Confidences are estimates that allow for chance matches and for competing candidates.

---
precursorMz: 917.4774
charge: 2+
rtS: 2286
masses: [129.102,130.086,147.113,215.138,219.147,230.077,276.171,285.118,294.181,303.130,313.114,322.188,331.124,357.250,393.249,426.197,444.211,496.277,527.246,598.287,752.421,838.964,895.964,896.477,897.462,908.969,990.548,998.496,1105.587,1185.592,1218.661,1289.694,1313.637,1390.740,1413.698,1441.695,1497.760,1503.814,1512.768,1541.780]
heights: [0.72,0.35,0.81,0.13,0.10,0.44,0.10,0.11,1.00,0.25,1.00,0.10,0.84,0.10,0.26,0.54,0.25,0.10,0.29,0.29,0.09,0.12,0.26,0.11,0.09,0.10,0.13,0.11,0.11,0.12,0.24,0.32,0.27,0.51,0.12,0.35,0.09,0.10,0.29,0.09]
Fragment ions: y1-H2O (129.10), y1-NH3 (130.09), y1 (147.11), internal TL (215.14), b2 (230.08), y2-H2O (276.17), y2 (294.18), a3 (303.13), b3-H2O (313.11), b3 (331.12), y3 (393.25), b4-H2O (426.20), b4 (444.21), b5-H2O (527.25), b6-H2O (598.29), y13^2 (752.42), p-NH3^2 (908.97), y8 (990.55), y9 (1105.59), b11 (1185.59), y10 (1218.66), y11 (1289.69), b12 (1313.64), y12 (1390.74), b13 (1441.70), y13 (1503.81)
What it could be:
  [+43.0058]-DATLTALDRGQQQVFK - high, 99%
Modified residues: carbamylation on the N-terminus
Formula: C78H128N24O27
Mass error: +1.2 ppm
Bond coverage: 12 of 15
Source protein: Trifunctional enzyme subunit alpha, mitochondrial (HADHA, P40939)
Protein positions: 391-406
Taxon: Homo sapiens
Precursor neutral mass: 1832.940 Da

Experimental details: The specimen is from Homo sapiens. Experimental condition: material: lung tissue; clinical group: adjacent non-tumor lung; method: label-free LC-MS/MS, Q Exactive, basic reversed-phase fractionation; fraction: bRPLC fraction 04. The digesting enzyme was trypsin. Fragmentation used: HCD.